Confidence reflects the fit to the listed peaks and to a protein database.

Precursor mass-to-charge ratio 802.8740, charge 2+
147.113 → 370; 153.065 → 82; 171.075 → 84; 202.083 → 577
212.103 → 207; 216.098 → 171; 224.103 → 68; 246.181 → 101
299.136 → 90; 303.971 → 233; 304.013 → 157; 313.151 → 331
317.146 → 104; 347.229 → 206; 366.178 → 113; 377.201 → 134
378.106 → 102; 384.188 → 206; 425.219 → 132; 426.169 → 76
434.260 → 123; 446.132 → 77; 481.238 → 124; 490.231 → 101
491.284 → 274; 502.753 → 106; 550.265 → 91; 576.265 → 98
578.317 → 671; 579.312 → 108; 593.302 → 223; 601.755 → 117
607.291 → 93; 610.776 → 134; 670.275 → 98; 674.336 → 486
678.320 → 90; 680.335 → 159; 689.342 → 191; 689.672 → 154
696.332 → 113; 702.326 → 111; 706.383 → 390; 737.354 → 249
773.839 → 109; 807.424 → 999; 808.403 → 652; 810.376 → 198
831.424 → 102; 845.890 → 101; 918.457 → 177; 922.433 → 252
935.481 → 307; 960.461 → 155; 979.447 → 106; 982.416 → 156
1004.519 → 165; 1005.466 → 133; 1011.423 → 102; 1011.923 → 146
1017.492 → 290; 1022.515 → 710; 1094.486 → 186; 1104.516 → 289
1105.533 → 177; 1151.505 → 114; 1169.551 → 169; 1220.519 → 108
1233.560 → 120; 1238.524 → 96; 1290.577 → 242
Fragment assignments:
147.113: y1
377.201: y3
674.336: y6
960.461: y9
1017.492: y10
1104.516: y11
1233.560: y12
1290.577: y13
702.326: y14^2+
202.083: b2
1011.423: b11-NH3
216.098: GGT internal
384.188: GTQP internal
Peptide: SNLGESGGTQPAETEK, high, 99%
Chemical formula: C64H105N19O29; Precursor mass error: +0.6 ppm; Protein: Trafficking regulator of GLUT4 (SLC2A4) 1a (trarg1a, A0A8M2B4G6); Taxon: Danio rerio; Measured neutral mass: 1603.733 Da

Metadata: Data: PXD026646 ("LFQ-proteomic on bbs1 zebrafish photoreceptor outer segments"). organism=Danio rerio. The sample: material: photoreceptor outer segments (retina); genotype: wild type sibling; time: adult, 5 months; extract: sucrose gradient enriched outer segments. Digestion: trypsin. Run on Q Exactive HF, fragmented with HCD.